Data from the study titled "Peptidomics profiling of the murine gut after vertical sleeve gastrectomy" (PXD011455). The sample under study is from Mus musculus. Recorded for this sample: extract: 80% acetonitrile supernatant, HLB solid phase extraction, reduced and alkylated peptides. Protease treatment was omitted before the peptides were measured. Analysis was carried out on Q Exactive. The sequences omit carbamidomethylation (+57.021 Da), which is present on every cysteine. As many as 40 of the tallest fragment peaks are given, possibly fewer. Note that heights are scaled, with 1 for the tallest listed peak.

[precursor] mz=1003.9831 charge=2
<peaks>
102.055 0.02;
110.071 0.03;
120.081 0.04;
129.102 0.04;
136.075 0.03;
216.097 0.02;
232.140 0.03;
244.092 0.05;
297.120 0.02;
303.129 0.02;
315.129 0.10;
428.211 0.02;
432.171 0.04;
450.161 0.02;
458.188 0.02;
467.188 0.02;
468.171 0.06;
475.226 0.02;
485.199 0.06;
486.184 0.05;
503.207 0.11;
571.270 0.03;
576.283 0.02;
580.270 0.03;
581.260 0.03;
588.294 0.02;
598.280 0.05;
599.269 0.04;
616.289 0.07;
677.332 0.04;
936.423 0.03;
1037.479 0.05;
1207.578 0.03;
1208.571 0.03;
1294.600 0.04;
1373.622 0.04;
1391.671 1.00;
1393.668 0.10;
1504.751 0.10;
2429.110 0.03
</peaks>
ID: STNEALPSGLTCVTTGWGR - 0.99
Mods: only the fixed ones; Elemental formula: C84H135N25O30S; Monoisotopic mass: 2005.9527 Da; Precursor mass error: -0.5 ppm; Share of listed intensity explained: 79%; Backbone bonds with an ion: 11 of 18; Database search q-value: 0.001; Protein: Chymopasin (Ctrl, Q9ER05); Protein's organism: Mus musculus; Measured neutral mass: 2005.952 Da
Fragment ions: 1391.671 is y13; 503.207 is b5; 315.129 is int NEA; 1504.751 is y14; 616.289 is b6; 485.199 is b5-18; 244.092 is int NE; 598.280 is b6-18; 1037.479 is y9; 486.184 is b5-17; 432.171 is b4; 599.269 is b6-17; 1294.600 is y12; 677.332 is y6; 232.140 is y2; 936.423 is y8; 1208.571 is y11 13C; 1207.578 is y11; 297.120 is int NEA-18; 102.055 is Imm-E; 428.211 is int NEAL; 216.097 is int TN; 576.283 is y5; 588.294 is a6; 303.129 is b3